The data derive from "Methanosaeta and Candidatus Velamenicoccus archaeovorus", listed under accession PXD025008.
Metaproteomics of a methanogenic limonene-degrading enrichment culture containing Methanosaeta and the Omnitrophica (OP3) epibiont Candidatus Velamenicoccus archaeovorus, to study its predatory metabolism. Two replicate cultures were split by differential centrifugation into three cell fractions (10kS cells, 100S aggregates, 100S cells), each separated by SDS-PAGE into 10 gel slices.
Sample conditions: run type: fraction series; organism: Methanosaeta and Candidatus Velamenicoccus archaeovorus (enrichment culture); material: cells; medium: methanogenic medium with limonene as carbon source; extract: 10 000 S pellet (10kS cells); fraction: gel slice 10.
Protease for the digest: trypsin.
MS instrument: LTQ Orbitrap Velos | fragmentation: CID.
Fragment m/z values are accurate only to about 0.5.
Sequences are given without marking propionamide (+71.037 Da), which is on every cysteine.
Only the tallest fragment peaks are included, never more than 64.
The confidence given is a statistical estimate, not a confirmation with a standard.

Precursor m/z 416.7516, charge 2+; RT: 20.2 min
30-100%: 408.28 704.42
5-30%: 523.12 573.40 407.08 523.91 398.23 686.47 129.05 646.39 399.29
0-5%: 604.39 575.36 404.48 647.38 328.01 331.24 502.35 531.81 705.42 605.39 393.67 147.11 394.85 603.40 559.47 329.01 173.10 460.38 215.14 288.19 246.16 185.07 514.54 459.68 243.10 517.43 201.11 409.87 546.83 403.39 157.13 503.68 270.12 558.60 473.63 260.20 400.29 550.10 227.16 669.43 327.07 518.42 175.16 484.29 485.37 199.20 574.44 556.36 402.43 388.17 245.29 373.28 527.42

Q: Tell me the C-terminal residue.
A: Residue: lysine (K).

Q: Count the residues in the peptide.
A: A total of 7 residues.

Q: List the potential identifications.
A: KMLEALK - 99%

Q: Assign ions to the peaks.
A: 147.11 y1; 331.24 y3; 460.38 y4; 573.40 y5; 704.42 y6; 502.35 b4; 129.05 y1-H2O; 574.44 y5 iso1; 705.42 y6 iso1

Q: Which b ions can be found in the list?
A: b4.

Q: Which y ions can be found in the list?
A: y1, y3, y4, y5 and y6.